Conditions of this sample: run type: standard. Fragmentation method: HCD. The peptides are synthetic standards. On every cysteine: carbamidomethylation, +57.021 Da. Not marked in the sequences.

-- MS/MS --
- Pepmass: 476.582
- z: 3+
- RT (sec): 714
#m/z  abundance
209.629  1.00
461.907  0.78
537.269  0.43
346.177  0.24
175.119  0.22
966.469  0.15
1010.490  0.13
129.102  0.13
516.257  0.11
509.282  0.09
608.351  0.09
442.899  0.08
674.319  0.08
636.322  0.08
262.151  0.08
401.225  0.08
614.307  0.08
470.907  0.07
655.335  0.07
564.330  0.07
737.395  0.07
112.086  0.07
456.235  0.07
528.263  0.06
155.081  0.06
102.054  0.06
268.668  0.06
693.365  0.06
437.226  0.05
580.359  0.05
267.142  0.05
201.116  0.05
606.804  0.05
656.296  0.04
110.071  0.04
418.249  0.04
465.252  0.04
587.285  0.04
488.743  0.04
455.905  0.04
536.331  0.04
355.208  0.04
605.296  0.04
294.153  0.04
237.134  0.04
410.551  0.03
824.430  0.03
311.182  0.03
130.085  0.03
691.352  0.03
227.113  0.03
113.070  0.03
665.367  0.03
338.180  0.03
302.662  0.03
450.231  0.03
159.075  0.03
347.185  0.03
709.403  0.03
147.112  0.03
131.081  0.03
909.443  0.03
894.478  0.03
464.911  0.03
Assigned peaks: y1 175.12; y3 418.25; y3++ 209.63; y4++ 267.14; y5++ 302.66; y6 691.35; y6++ 346.18; y9++ 488.74; y10++ 537.27; y11+++ 410.55; y12+++ 442.90; b3 355.21; b5 509.28; b6 608.35; b7 737.40; b8 824.43; b10 1010.49; y3-NH3 401.23; y3-NH3++ 201.12; y4-NH3 516.26; y5-NH3 587.29; y6-NH3 674.32; y10-H2O++ 528.26; y11-NH3++ 606.80; y12-NH3++ 655.34; b3-NH3 338.18; a6 580.36; a7 709.40; parent-NH3+++ 470.91; internal SA-CO 131.08; internal PG 155.08; internal SA 159.08; internal RPG 311.18; imm E 102.05; imm R-NH3 112.09
Rank 1: TPRPGVESADSRR (very strong)
PTMs: none
Monoisotopic mass: 1426.7277 Da
Share of listed intensity explained: 62%
Cleavages seen: 11 of 12
Observed mass: 1426.724 Da